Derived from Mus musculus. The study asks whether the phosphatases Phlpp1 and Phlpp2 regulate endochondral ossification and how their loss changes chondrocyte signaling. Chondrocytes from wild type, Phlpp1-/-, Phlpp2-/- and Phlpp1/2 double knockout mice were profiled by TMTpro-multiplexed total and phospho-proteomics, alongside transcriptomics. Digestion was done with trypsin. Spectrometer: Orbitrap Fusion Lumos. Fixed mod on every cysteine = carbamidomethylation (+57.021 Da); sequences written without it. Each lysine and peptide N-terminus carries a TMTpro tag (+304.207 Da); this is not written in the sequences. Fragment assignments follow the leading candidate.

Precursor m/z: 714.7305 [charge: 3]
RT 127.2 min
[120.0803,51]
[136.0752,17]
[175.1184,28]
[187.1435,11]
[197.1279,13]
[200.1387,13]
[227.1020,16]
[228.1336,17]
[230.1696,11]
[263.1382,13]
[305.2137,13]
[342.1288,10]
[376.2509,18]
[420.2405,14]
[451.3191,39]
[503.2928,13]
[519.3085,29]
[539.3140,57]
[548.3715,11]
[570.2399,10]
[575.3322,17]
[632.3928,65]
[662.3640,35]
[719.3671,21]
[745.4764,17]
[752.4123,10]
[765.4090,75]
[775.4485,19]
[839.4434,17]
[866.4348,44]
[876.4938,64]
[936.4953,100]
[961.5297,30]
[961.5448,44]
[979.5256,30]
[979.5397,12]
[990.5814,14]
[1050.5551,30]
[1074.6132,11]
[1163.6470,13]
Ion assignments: 120.0803 (F immonium) | 136.0752 (Y immonium) | 175.1184 (y1) | 227.1020 (int(PE)) | 305.2137 (intact tag) | 376.2509 (b1) | 503.2928 (y4) | 539.3140 (b2) | 719.3671 (y6) | 765.4090 (b4) | 866.4348 (y7) | 961.5297 (b6-H2O) | 979.5256 (y8) | 979.5397 (b6) | 1050.5551 (y9) | 1074.6132 (b7-H2O)
Candidate: AYPELTLAIFSEISQR (0.99)
Elemental formula: C92[13C]7H157N21[15N]2O29; Monoisotopic mass: 2141.1693 Da; Mass error: +0.2 ppm; Backbone bonds with an ion: 10 of 15; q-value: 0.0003; Protein match: FRY like transcription coactivator (Fryl, F8VQ05); Measured neutral mass: 2141.170 Da; Order not fixed by the main ion series: P3-E4, L5-T6, S11-E12, I13-Q15